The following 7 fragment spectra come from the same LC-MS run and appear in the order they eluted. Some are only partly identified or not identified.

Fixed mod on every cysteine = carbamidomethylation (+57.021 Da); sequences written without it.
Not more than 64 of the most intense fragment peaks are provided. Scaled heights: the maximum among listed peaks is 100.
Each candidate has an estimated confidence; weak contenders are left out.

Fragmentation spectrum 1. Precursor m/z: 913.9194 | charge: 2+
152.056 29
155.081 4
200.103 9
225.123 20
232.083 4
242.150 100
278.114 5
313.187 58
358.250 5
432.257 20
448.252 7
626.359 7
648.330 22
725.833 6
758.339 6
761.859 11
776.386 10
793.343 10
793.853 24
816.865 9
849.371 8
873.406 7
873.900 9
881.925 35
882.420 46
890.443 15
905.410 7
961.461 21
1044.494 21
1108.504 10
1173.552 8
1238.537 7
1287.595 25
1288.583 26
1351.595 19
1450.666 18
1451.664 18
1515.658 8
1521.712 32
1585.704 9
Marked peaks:
- 432.257: y3 +REK
- 648.330: y5 +SE
- 776.386: y6 +Q
- 890.443: y7 +N
- 961.461: y8 +A
- 1108.504: y9 +M(+15.99)
- 1351.595: y11 +NE
- 1585.704: y13 +AY
- 793.343: y13 2+
- 242.150: b2 +IQ
- 313.187: b3 +A
- 873.406: y7-NH3
- 1173.552: y10-CH4SO
- 1287.595: y11-CH4SO
- 225.123: b2-NH3
- 881.925: prec-CH4SO 2+
- 905.410: prec-NH3 2+
- 200.103: int QA
- 278.114: int YN
- 882.420: prec-CH4SO 2+ 13C
Rank 1: IQAYNEM(+15.99)ANQSEREK - 99%
PTMs: oxidation on M7; Matched intensity: 64%; Taxon: Ruegeria pomeroyi

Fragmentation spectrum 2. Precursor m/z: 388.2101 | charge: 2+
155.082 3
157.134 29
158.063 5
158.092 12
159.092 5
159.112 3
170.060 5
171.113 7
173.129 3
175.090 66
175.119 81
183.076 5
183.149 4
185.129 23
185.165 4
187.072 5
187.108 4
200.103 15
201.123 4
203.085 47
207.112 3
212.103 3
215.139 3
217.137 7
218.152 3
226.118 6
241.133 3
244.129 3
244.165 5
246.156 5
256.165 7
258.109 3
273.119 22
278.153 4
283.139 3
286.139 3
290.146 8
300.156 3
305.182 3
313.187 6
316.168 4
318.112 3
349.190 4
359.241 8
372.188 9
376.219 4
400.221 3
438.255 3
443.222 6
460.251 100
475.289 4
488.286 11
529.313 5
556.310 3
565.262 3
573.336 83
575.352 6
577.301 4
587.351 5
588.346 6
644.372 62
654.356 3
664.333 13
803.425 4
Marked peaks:
- 175.119: y1 +R
- 290.146: y2 +D
- 460.251: y4 +AV
- 573.336: y5 +I
- 644.372: y6 +A
- 203.085: b2 +MA
- 316.168: b3 +I
- 158.092: y1-NH3
- 273.119: y2-NH3
- 372.188: y3-NH3
- 443.222: y4-NH3
- 556.310: y5-NH3
- 175.090: a2
- 157.134: int AI-CO
- 171.113: int AV
- 185.129: int AI
- 256.165: int AIA
- 286.139: int AVD
Rank 1: MAIAVDR - 99%
PTMs: none; Matched intensity: 73%; Taxon: Ruegeria pomeroyi

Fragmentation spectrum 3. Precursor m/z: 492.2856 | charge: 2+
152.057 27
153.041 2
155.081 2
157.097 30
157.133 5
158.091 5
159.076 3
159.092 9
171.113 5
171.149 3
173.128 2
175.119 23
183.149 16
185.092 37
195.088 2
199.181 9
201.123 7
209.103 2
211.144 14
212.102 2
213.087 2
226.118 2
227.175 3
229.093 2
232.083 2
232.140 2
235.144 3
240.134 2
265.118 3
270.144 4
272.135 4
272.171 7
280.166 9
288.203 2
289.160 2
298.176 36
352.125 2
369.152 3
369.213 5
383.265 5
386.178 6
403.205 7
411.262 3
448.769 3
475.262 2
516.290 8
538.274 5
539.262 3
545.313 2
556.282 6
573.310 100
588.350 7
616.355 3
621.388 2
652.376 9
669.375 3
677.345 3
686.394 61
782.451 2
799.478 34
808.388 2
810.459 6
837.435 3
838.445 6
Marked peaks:
- 175.119: y1 +R
- 289.160: y2 +N
- 403.205: y3 +N
- 516.290: y4 +I
- 573.310: y5 +G
- 686.394: y6 +I
- 799.478: y7 +L
- 448.769: y8 2+ +P
- 185.092: b2 +SP
- 298.176: b3 +L
- 411.262: b4 +I
- 158.091: y1-NH3
- 272.135: y2-NH3
- 386.178: y3-NH3
- 556.282: y5-NH3
- 782.451: y7-NH3
- 280.166: b3-H2O
- 157.097: a2
- 383.265: a4
- 171.113: int IG
- 183.149: int PL-CO
- 199.181: int LI-CO
- 211.144: int PL
- 227.175: int LI
- 229.093: int NN
Rank 1: SPLIGINNR - 99%
PTMs: none; Matched intensity: 72%; Taxon: Ruegeria pomeroyi

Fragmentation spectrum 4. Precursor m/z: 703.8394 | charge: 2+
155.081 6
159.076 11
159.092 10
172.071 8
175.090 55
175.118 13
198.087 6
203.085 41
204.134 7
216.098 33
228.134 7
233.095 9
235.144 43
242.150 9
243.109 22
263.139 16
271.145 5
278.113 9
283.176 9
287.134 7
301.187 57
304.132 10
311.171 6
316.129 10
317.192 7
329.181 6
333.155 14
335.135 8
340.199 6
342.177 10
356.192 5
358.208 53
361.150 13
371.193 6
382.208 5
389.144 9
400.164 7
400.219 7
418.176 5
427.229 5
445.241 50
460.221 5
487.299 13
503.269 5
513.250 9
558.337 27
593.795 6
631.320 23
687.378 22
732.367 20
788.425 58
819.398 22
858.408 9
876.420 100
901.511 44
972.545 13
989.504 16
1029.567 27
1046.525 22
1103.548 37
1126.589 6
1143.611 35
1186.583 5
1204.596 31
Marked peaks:
- 204.134: y2 +GK
- 301.187: y3 +P
- 358.208: y4 +G
- 445.241: y5 +S
- 631.320: y6 +W
- 732.367: y7 +T
- 819.398: y8 +S
- 876.420: y9 +G
- 989.504: y10 +L
- 1046.525: y11 +G
- 1103.548: y12 +G
- 1204.596: y13 +T
- 203.085: b2 +AM
- 304.132: b3 +T
- 361.150: b4 +G
- 418.176: b5 +G
- 283.176: y3-H2O
- 340.199: y4-H2O
- 427.229: y5-H2O
- 858.408: y9-H2O
- 1186.583: y13-H2O
- 593.795: y13-H2O 2+
- 400.164: b5-H2O
- 513.250: b6-H2O
- 175.090: a2
- 155.081: int GP
- 159.076: int TG
- 198.087: int TGG-H2O
- 216.098: int TGG
- 228.134: int GGL
- 233.095: int MT
- 329.181: int TGGL
- 159.092: Imm-W
Rank 1: AMTGGLGSTWSGPGK - 99%
PTMs: none; Matched intensity: 60%; Taxon: Ruegeria pomeroyi
Likely interfering peptide: VYNGALTEAGLAAR [z=2] - y1 175.118, b2 263.139, y3 317.192, y5 487.299, y6 558.337, y7 687.378, y8 788.425, y9 901.511, y10 972.545, y11 1029.567, y12 1143.611

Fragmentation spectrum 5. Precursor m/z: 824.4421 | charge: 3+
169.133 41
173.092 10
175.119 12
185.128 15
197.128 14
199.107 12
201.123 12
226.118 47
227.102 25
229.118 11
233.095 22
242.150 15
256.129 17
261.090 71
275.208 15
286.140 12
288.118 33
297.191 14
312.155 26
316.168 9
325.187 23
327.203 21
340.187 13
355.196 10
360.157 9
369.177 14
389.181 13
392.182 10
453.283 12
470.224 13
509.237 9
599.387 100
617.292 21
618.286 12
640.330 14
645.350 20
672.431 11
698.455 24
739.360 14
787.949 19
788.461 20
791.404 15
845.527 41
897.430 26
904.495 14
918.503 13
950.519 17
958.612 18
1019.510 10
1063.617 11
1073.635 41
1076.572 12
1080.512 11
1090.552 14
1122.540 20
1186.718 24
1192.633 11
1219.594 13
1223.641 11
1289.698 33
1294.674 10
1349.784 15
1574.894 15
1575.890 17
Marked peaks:
- 275.208: y2 +KK
- 599.387: y6
- 698.455: y7 +V
- 845.527: y8 +F
- 958.612: y9 +I
- 1073.635: y10 +D
- 1186.718: y11 +L
- 1349.784: y12 +Y
- 1574.894: y14 +PQ
- 787.949: y14 2+
- 256.129: b3 +TGP
- 355.196: b4 +V
- 470.224: b5 +D
- 640.330: b7 +GI
- 897.430: b10 +AAD
- 1122.540: b12 +PQ
- 509.237: b6-H2O
- 327.203: a4
- 226.118: int PAG
- 242.150: int GIA
- 286.140: int DGI
- 312.155: int PVD
- 325.187: int VPAG
- 369.177: int GPVD
- 389.181: int PQY
- 392.182: int YLD
- 453.283: int PAGVK
- 617.292: int PQYLD
- 1575.890: y14 13C
Rank 1: TGPVDGIAADPQYLDIFVPAGVKK - 99%
PTMs: none; Matched intensity: 52%; Taxon: Ruegeria pomeroyi
Likely interfering peptide: MEVPEIYDGIIEIK [z=2] - b2 261.090, b3 360.157, y6 672.431, y8 950.519, y11 1289.698

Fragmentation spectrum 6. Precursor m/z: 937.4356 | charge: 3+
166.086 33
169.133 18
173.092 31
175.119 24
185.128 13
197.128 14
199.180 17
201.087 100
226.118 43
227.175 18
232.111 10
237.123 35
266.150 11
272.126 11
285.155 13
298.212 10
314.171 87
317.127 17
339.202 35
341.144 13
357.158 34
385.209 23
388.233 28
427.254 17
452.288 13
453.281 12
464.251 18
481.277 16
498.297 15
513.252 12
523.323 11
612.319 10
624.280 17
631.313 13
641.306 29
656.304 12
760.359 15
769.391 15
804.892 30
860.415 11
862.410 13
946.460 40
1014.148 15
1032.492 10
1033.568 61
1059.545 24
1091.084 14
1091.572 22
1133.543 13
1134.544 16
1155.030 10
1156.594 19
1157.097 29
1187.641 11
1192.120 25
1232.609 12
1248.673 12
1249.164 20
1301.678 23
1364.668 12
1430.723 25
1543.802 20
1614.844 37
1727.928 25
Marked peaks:
- 166.086: y1 +F
- 237.123: y2 +A
- 285.155: b3 +LGN
- 481.277: b5 +PV
- 641.306: b6 +C
- 464.251: b5-NH3
- 624.280: b6-NH3
- 453.281: a5
Rank 1: LGNPVCPEGYSLSATETGEPVCVGVAF - 60%
Likely interfering peptide: AEILAMDPQIIALENKISVEQDAAAR [z=3] - y1 175.119, b2 201.087, b3 314.171, y4 388.233, b4 427.254, y6 631.313, y7 760.359, y9 946.460, y10 1059.545, y11 1187.641, y12 1301.678, y13 1430.723, y14 1543.802, y15 1614.844, y16 1727.928

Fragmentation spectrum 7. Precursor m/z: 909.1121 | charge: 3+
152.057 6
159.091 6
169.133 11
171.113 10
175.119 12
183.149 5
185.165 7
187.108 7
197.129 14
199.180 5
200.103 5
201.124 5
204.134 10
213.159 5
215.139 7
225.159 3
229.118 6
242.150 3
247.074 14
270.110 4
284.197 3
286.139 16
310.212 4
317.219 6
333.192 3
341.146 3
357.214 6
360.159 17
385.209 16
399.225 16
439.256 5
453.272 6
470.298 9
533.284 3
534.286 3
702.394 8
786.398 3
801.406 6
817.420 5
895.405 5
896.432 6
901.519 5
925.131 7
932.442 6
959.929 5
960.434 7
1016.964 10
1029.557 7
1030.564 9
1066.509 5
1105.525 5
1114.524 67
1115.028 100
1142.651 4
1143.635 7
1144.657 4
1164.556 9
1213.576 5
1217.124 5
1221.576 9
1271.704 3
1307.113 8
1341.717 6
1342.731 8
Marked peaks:
- 175.119: y1 +R
- 702.394: y5
- 817.420: y6 +D
- 932.442: y7 +D
- 895.405: y15 2+
- 959.929: y16 2+ +E
- 1114.524: y19 2+ +PVI
- 1221.576: y21 2+ +DV
- 171.113: b2 +LG
- 284.197: b3 +I
- 399.225: b4 +D
- 1105.525: y19-H2O 2+
- 286.139: int GID
- 310.212: int PVI
- 385.209: int GIDV
- 439.256: int PVIE
- 159.091: Imm-W
- 960.434: y16 2+ 13C
- 1115.028: y19 2+ 13C
Rank 1: LGIDVPVIEWAAEEGVDDDEIRER - 90%
PTMs: none; Matched intensity: 52%; Taxon: Ruegeria pomeroyi

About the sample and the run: Species in the dataset: Alteromonas macleodii and Ruegeria pomeroyi DSS-3. The sample: strain: DSS-3; material: cells; medium: glucose + acetate. Enzyme: trypsin. What were the spectra measured on? Orbitrap Fusion.